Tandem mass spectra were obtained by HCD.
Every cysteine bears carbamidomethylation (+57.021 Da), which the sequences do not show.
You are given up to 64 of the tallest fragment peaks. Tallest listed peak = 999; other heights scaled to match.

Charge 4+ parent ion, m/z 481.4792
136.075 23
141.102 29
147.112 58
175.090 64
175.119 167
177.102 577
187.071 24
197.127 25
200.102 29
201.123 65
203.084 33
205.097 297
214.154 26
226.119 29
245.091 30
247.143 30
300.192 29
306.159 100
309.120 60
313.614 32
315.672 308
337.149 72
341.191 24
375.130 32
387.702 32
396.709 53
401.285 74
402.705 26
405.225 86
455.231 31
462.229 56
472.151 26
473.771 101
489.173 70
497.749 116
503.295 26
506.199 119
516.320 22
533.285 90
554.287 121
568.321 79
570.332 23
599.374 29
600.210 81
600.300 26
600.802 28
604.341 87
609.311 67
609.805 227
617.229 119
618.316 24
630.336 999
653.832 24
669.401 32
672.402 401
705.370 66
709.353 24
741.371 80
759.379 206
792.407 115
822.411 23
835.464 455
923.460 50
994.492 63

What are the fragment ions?
* 147.112 = y1
* 175.090 = a2
* 203.084 = b2
* 341.191 = y3
* 375.130 = b4
* 387.702 = y7-H2O++
* 396.709 = y7++
* 455.231 = y4
* 462.229 = y8++
* 472.151 = b5-NH3
* 489.173 = b5
* 497.749 = y9++
* 554.287 = y10++
* 568.321 = y5
* 600.210 = b6-NH3
* 609.311 = y11-H2O++
* 609.805 = y11-NH3++
* 617.229 = b6
* 618.316 = y11++
* 653.832 = y12++
* 705.370 = y6
* 709.353 = y13-NH3++
* 792.407 = y7
* 923.460 = y8
* 994.492 = y9

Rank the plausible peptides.
MADGNQAQLAMSHLNGHK 0.99

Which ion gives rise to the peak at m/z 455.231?
Ion y4 is the peak at m/z 455.231: the last 4 residues (NGHK), charge 1+.